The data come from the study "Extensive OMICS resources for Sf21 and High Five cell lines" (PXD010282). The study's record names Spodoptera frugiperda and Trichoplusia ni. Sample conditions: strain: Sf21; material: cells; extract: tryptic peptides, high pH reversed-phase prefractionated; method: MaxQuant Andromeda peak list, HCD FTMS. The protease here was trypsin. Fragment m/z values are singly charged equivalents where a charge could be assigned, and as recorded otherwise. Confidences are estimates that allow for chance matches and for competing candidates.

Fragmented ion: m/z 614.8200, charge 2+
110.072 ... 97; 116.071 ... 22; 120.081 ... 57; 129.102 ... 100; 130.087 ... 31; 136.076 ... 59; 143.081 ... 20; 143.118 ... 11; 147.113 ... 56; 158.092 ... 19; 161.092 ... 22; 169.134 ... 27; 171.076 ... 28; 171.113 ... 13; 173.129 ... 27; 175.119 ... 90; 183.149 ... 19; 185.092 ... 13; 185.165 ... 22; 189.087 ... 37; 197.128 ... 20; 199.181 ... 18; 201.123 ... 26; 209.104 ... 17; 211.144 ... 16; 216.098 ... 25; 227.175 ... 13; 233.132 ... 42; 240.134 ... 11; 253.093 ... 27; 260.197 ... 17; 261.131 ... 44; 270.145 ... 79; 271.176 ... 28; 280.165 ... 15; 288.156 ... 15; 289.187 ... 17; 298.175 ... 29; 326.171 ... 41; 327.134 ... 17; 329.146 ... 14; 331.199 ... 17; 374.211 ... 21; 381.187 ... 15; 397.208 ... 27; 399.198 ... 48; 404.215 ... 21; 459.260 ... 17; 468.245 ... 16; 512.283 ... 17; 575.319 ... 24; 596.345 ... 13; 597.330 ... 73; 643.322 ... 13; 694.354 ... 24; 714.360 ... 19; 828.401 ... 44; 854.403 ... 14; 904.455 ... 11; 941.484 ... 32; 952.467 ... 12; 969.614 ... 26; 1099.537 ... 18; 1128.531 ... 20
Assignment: STVINAMLHDK (high, 99%)
Calculated mass: 1227.6282 Da | Share of listed intensity explained: 35% | Bond coverage: 8 of 10 | Residues whose order the peaks leave open: S1-T2, H9-D10
Fragment annotation: 129.102 is y1-H2O, 110.072 is immonium H, 270.145 is b3-H2O, 147.113 is y1, 399.198 is y3, 828.401 is y7, 189.087 is b2, 941.484 is y8, 130.087 is y1-NH3, 171.076 is b2-H2O, 161.092 is a2, 714.360 is y6, 512.283 is y4, 288.156 is b3, 381.187 is y3-H2O, 643.322 is y5